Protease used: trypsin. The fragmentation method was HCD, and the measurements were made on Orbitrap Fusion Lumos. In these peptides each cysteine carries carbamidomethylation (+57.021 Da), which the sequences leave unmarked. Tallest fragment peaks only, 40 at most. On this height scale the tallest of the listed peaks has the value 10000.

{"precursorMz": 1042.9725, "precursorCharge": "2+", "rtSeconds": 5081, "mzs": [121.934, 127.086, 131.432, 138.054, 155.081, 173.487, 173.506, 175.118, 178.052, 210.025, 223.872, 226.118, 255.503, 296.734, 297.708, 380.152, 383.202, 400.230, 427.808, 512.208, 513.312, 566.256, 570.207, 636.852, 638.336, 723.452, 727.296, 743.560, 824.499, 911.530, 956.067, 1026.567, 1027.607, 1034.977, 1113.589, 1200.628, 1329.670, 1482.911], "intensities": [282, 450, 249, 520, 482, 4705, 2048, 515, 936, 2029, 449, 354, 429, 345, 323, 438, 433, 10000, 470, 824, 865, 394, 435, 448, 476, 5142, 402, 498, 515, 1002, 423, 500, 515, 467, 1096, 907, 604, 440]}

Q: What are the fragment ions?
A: 175.118 is y1, 400.230 is y4, 513.312 is y5, 723.452 is y7, 824.499 is y8, 911.530 is y9, 1026.567 is y10, 1113.589 is y11, 1200.628 is y12, 1329.670 is y13, 155.081 is b2, 226.118 is b3, 512.208 is b6, 383.202 is y4-NH3, 380.152 is b5-NH3, 127.086 is a2

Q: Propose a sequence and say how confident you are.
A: GPAGNDDEESSDSTPLLPGAR
Match probability: 99%